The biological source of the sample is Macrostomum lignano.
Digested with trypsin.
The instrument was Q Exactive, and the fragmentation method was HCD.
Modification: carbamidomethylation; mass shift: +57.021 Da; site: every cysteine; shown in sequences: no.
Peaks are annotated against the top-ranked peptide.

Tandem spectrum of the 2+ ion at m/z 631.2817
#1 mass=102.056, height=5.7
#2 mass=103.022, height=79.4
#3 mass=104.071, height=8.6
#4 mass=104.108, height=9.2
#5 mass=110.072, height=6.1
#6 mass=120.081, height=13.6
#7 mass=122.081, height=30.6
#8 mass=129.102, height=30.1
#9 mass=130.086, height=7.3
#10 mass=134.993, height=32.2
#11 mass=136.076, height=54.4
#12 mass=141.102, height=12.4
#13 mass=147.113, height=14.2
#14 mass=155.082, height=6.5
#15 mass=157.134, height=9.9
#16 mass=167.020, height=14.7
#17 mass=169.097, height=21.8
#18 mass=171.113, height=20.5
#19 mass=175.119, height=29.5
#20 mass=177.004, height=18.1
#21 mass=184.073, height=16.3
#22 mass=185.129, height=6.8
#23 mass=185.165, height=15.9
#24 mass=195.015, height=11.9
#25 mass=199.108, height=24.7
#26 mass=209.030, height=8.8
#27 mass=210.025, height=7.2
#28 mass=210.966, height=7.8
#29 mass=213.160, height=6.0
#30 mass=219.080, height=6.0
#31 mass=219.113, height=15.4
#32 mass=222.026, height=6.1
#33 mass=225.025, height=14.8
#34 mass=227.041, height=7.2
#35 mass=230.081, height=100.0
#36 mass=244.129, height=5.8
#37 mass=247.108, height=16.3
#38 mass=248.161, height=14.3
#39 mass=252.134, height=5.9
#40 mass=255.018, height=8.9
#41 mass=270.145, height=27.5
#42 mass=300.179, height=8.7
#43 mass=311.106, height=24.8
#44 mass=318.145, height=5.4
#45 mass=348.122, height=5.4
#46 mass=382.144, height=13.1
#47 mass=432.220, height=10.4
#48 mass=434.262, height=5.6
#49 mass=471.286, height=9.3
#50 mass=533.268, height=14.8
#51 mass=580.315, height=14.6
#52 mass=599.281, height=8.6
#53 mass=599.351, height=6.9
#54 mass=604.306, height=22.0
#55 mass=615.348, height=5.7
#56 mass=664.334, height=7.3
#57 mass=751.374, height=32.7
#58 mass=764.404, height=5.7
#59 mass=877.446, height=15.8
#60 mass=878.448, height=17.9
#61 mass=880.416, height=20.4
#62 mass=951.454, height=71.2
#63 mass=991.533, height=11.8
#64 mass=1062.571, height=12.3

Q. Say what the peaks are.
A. y9+ = 951.454; imm. Y = 136.076; y7+ = 751.374; y1+ = 175.119; b2+ = 311.106; y6+ = 604.306; y8+ = 880.416; b2-CH4SO+ = 247.108; y5+ = 533.268; imm. F = 120.081; b3+ = 382.144; y4+ = 432.220; prec-CH4SO++ = 599.281; imm. E = 102.056; internal-M[+15.9949]AE = 348.122; b3-CH4SO+ = 318.145

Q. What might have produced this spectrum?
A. YM[+15.9949]AEFATGAER [99%]

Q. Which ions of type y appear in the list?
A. y1, y4, y5, y6, y7, y8 and y9.